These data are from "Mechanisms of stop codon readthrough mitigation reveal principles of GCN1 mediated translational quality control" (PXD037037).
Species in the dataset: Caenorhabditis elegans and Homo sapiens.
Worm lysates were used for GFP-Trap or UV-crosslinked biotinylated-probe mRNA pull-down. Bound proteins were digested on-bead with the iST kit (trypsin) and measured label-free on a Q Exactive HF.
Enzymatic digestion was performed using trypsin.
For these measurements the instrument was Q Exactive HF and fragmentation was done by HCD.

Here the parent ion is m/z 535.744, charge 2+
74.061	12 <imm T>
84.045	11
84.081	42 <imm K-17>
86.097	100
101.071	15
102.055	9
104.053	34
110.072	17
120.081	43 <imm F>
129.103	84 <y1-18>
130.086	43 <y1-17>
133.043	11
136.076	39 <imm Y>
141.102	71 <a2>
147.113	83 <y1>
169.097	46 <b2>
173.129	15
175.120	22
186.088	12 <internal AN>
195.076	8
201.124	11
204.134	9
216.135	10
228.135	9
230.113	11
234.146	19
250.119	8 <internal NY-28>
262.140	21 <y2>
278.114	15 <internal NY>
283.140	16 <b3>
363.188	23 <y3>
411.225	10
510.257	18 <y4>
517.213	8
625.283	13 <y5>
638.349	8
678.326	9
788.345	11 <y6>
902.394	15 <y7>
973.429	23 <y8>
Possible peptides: {"PANYDFTDK": "99%"}
Mods: none | Theoretical neutral mass: 1069.4716 Da | Backbone bonds with an ion: 8 of 8 | Source protein: L-xylulose reductase (dhs-21, Q21929) | Residues: 2-10 | Organism: Caenorhabditis elegans | Neutral mass: 1069.473 Da | Stretches of unproven order: none